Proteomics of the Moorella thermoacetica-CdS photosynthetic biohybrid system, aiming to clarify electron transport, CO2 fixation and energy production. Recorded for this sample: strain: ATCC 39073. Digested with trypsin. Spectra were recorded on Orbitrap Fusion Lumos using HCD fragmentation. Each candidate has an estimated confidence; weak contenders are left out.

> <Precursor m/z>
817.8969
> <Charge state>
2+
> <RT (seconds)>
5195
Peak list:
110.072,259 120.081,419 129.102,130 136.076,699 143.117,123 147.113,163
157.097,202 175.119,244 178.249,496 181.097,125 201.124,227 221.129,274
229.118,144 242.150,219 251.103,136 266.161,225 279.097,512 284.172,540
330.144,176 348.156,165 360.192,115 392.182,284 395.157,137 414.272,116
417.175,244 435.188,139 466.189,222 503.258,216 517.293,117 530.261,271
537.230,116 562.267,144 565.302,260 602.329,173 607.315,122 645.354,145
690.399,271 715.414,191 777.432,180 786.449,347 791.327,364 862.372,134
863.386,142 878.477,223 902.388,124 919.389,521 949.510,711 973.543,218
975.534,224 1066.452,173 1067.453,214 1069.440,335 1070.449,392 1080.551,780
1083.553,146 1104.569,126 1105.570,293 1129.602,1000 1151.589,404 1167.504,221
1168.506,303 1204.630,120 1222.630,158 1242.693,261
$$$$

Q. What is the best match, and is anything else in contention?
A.
#1 EEGPAAMYALVQAER - secure, 99%

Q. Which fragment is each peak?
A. 175.119 y1 +R, 503.258 y4 +QAE, 602.329 y5 +V, 715.414 y6 +L, 786.449 y7 +A, 949.510 y8 +Y, 1080.551 y9 +M, 1151.589 y10 +A, 1222.630 y11 +A, 395.157 b4-H2O, 466.189 b5-H2O, 537.230 b6-H2O, 136.076 imm(Y)
Probably co-isolated: SPYSIYNEDLVTFGAGGDYDHK (3+, m/z 816.71): 147.113 y1, 284.172 y2, 348.156 b3, 435.188 b4, 562.267 y4, 862.372 y8, 919.389 y9, 1167.504 y11